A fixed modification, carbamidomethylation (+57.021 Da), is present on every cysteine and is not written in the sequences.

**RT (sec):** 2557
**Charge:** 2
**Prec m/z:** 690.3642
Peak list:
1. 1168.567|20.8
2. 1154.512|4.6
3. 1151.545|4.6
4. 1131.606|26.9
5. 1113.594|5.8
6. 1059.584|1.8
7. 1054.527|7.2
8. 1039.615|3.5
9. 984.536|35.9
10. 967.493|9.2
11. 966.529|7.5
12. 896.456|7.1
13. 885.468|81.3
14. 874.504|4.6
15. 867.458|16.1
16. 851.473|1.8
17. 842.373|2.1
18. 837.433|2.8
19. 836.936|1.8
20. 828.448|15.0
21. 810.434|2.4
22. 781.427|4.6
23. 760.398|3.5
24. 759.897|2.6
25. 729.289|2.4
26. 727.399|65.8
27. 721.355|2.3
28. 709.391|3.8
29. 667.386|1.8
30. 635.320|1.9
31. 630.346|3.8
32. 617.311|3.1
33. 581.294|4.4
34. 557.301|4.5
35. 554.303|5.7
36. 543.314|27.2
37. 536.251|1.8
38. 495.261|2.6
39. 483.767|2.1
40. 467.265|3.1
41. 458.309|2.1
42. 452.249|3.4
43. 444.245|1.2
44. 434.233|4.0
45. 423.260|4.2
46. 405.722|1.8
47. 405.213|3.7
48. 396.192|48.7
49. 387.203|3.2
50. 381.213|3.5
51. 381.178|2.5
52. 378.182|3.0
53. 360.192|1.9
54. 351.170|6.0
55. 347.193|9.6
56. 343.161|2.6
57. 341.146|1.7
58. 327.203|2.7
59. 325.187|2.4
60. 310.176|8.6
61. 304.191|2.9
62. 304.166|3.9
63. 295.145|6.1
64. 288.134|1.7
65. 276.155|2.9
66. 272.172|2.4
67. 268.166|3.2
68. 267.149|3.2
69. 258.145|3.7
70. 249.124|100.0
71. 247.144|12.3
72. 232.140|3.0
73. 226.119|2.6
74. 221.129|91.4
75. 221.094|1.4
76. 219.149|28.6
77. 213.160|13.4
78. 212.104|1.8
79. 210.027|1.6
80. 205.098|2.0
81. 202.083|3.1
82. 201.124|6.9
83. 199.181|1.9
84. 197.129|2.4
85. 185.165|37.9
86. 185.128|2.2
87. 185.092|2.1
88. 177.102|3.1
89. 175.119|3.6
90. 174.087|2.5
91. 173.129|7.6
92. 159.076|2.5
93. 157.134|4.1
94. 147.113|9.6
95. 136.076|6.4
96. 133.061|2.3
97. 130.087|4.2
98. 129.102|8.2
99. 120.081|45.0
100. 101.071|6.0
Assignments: y1 +K 147.113, y2 +E 276.155, y3 +A 347.193, y5 +PV 543.314, y6 +S 630.346, y7 +P 727.399, y8 +T 828.448, y9 +G 885.468, y10 +V 984.536, y11 +F 1131.606, b2 +TF 249.124, b3 +F 396.192, b4 +V 495.261, y1-H2O 129.102, y1-NH3 130.087, y2-H2O 258.145, y7-H2O 709.391, y8-H2O 810.434, y8-H2O++ 405.722, y9-H2O 867.458, y9-H2O++ 434.233, y10-H2O 966.529, y10-H2O++ 483.767, y11-H2O 1113.594, y11-H2O++ 557.301, b3-H2O 378.182, b6-H2O 635.320, a2 221.129, a4 467.265, internal GT 159.076, internal PS 185.092, internal PV 197.129, internal FV-CO 219.149, internal FV 247.144, internal FF-CO 267.149, internal PVA 268.166, internal FF 295.145, internal FVG 304.166, internal GTPS 343.161, internal PSPV 381.213, internal FVGT 405.213, internal PSPVA 452.249, internal PSPVAE 581.294, F immonium 120.081
Potential peptides:
1) TFFVGTPSPVAEK: almost certain, 99%
Molecular formula: C65H98N14O19
Error: +0.4 ppm
Share of listed intensity explained: 74%
Bond coverage: 10 of 12
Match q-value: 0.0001
Taxon: Synechocystis sp.
Neutral mass: 1378.714 Da
Likely co-fragmented peptide: LVNSADNLMIYK, 2+, precursor 690.86. Ions: b2 213.160, y2 310.176, b3 327.203, y3 423.260, y4 554.303, y5 667.386, y6 781.427, y7 896.456, y8 967.493, y9 1054.527, y10 1168.567

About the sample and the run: Species sampled: Synechocystis sp. PCC 6803 substr. GT-I. Sample details: strain: PCC 6803 substrain GT-I; material: cells; medium: BG-11; setting: turbidostat photobioreactor, artificial day-night light regime, 7% CO2. The proteins had been digested by trypsin. Fragmentation: HCD; instrument: Q Exactive HF.